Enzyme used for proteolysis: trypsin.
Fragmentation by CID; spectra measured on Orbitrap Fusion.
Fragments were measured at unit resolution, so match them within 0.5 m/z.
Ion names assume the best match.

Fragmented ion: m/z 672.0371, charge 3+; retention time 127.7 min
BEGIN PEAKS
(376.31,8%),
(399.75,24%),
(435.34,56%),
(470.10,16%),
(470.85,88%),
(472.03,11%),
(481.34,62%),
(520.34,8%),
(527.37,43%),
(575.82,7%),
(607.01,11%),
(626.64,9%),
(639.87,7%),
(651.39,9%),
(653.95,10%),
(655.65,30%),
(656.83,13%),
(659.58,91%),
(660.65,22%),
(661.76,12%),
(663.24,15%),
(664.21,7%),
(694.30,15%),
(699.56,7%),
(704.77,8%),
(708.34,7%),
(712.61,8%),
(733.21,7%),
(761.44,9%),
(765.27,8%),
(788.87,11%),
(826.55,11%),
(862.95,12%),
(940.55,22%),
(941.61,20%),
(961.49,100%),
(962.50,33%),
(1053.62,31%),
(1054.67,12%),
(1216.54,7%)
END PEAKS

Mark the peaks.
ion	m/z
y9	961.49
b7(2+)	470.85
y9(2+)	481.34
b6(2+)	435.34
b8(2+)	527.37
y9 M+1	962.50
b8	1053.62
b5(2+)	399.75
b7	940.55
y6	694.30
b8 M+1	1054.67
b15(2+)	862.95
y7	765.27
b12(2+)	704.77
y4	520.34
b4	699.56
y12	1216.54
b9(2+)	575.82

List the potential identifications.
[TMT6plex]-INQNVAALPVASSVMDR
Confidence: 0.99

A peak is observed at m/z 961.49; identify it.
The peak at m/z 961.49 belongs to y9, i.e. the last 9 residues (PVASSVMDR), charge 1+.